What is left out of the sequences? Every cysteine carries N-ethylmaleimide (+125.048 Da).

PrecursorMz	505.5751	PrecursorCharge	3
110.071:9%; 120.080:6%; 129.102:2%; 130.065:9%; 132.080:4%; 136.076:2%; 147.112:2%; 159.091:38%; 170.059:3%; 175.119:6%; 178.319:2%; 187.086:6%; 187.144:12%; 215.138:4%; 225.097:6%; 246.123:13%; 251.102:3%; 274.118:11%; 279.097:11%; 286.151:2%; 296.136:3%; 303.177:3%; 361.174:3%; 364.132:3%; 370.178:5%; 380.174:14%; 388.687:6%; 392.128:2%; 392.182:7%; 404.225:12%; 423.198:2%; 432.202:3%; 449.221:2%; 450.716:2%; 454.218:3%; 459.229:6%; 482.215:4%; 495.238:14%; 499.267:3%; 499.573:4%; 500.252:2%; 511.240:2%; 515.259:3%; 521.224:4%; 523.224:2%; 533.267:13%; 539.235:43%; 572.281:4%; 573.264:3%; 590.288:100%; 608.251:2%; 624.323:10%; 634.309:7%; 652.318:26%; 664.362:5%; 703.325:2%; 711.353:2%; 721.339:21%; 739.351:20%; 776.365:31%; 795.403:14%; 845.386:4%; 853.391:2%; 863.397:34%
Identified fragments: 175.119 y1, 303.177 y2, 404.225 y3, 533.267 y4, 590.288 y5, 776.365 y6, 388.687 y6++, 863.397 y7, 432.202 y7++, 225.097 b2, 296.136 b3, 482.215 b4, 539.235 b5, 652.318 b6, 739.351 b7, 370.178 b7++, 286.151 y2-NH3, 515.259 y4-H2O, 572.281 y5-H2O, 573.264 y5-NH3, 380.174 y6-NH3++, 845.386 y7-H2O, 423.198 y7-H2O++, 521.224 b5-H2O, 634.309 b6-H2O, 721.339 b7-H2O, 361.174 b7-H2O++, 454.218 b8-H2O++, 511.240 a5, 624.323 a6, 711.353 a7, 499.573 precursor-H2O+++, 246.123 internal-SW-CO, 274.118 internal-SW, 110.071 imm H, 159.091 imm W
Proposed peptide: HSAWGISWGETQR
Confidence: 0.99
Modified residues: none
Chemical formula: C67H95N21O20
Precursor error: -1.8 ppm
Intensity explained: 78%
Bond coverage: 11 of 12
Measured neutral mass: 1513.703 Da
Residues the ladder does not order: H1-S2

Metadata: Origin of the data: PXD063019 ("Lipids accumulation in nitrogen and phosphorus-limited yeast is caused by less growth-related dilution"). Species listed for the study: Yarrowia lipolytica and Rhodotorula toruloides. Sample conditions: strain: IFO0880; material: cells; method: label-free data-dependent acquisition, Orbitrap Fusion Lumos. Peptides were generated by digestion with trypsin. Fragmentation mode: HCD.